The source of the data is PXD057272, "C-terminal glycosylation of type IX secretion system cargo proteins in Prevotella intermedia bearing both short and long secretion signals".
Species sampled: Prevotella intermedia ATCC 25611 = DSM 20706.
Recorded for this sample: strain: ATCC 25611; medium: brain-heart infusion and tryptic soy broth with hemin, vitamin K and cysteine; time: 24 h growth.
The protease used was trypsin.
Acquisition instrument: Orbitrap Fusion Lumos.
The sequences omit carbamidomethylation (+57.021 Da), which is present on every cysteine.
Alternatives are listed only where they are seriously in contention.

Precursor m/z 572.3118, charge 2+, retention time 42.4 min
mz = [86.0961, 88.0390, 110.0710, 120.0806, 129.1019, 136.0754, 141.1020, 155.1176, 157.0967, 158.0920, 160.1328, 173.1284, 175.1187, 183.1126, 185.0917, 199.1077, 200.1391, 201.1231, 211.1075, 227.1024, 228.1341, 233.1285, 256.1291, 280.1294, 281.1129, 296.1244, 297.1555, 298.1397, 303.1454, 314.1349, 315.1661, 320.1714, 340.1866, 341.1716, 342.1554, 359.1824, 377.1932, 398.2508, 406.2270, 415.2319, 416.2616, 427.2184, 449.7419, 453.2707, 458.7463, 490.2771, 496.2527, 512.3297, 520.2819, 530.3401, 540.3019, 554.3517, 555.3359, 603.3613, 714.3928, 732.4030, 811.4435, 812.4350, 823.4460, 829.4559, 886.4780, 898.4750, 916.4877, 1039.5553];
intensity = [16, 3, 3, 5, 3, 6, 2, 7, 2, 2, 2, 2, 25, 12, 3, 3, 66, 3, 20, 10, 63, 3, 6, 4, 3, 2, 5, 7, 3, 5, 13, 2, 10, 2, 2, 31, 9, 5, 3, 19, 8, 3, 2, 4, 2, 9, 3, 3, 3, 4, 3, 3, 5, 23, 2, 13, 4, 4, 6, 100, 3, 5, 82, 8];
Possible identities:
- NLSPELLW(ox)R (0.90)
Chemical formula: C52H82N14O15 | Monoisotopic mass: 1142.6084 Da | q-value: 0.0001 | Neutral mass: 1142.609 Da | Order not shown by the fragments: N1-L2
Peak labels: 86.0961 is immonium L/I; 157.0967 is SP-CO internal; 158.0920 is y1-NH3; 173.1284 is LS-CO internal; 175.1187 is y1; 183.1126 is LS-H2O internal; 185.0917 is SP internal; 199.1077 is PE-CO internal; 200.1391 is a2; 201.1231 is LS internal; 211.1075 is b2-NH3; 227.1024 is PE internal; 228.1341 is b2; 296.1244 is SPE-H2O internal; 297.1555 is b3-H2O; 298.1397 is b3-NH3; 314.1349 is SPE internal; 315.1661 is b3; 340.1866 is PEL internal; 359.1824 is y2-H2O; 377.1932 is y2; 406.2270 is y6-H2O++; 415.2319 is y6++; 427.2184 is LSPE internal; 449.7419 is y7-H2O++; 453.2707 is PELL internal; 458.7463 is y7++; 490.2771 is y3; 603.3613 is y4; 714.3928 is y5-H2O; 732.4030 is y5; 811.4435 is y6-H2O; 812.4350 is y6-NH3; 829.4559 is y6; 898.4750 is y7-H2O; 916.4877 is y7